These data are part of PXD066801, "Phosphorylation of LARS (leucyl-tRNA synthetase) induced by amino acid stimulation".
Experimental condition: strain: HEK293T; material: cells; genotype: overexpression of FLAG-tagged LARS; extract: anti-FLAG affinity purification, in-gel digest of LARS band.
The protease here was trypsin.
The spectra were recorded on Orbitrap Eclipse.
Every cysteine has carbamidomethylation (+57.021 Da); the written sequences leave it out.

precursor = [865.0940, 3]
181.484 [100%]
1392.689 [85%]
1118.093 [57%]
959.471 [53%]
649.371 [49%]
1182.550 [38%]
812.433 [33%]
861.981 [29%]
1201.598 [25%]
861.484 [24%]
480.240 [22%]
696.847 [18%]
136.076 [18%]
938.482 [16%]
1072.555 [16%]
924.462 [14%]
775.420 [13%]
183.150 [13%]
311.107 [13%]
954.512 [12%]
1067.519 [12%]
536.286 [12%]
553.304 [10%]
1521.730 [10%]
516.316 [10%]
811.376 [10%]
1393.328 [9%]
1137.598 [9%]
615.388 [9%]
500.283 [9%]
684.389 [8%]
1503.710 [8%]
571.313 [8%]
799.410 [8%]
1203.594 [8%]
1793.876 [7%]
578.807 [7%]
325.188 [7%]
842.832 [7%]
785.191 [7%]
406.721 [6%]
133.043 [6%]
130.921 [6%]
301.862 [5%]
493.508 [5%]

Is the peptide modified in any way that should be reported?
Yes. What should be reported: oxidation on M8.

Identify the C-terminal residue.
K, that is, lysine.

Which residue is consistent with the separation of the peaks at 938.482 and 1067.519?
Observed difference: 129.037. Matching residue: glutamate (E). Residue mass: 129.043.

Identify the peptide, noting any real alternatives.
HGLEVIYM(+15.99)IEPIDEYCVQQLK - almost certain, 99%

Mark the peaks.
Imm-C(cam): 133.043
Imm-Y: 136.076
internal YM(+15.99): 311.107
b6++: 325.188
b7++: 406.721
b8++: 480.240
y4: 516.316
b5: 536.286
y5: 615.388
b6: 649.371
y11++: 696.847
y6: 775.420
b7: 812.433
y7: 938.482
b8: 959.471
y8: 1067.519
b9: 1072.555
b10-CH4SO: 1137.598
y9: 1182.550
b10: 1201.598
y11: 1392.689
y12-H2O: 1503.710
y12: 1521.730

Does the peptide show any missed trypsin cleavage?
The peptide contains none.